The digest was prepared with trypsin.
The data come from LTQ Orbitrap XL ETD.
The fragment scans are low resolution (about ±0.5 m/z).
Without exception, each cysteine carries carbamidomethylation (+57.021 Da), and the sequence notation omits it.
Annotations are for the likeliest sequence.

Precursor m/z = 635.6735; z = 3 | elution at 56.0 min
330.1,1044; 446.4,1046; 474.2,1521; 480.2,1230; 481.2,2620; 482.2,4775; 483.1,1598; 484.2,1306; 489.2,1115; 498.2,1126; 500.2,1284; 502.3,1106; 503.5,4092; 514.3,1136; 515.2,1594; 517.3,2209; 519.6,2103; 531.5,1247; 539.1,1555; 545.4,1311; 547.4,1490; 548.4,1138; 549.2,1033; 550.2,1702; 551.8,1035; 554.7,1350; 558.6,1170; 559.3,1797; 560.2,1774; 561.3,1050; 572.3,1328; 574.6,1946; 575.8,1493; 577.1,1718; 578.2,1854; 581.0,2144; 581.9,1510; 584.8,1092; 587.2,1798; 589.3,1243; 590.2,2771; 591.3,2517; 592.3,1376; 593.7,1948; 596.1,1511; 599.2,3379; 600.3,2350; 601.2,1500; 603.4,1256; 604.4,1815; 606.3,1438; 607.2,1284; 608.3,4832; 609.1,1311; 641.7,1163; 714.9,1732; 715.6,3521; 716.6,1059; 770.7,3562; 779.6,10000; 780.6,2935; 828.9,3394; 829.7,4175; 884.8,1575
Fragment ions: 330.1 b3-H2O; 489.2 y4; 577.1 y10^2; 641.7 y11^2; 714.9 y12^2; 715.6 y6; 716.6 y6 isotope; 779.6 y13^2; 828.9 y14^2
Best match: M[Oxidation]TVEM[Oxidation]ENPLILLVDKK - high
PTMs: oxidation on M1 and oxidation on M5
Monoisotopic mass: 1903.9999 Da
Precursor mass error: -0.6 ppm
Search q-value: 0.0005
Neutral mass: 1903.999 Da
Residues whose order the peaks leave open: M1-T2, N7-I10, V13-K16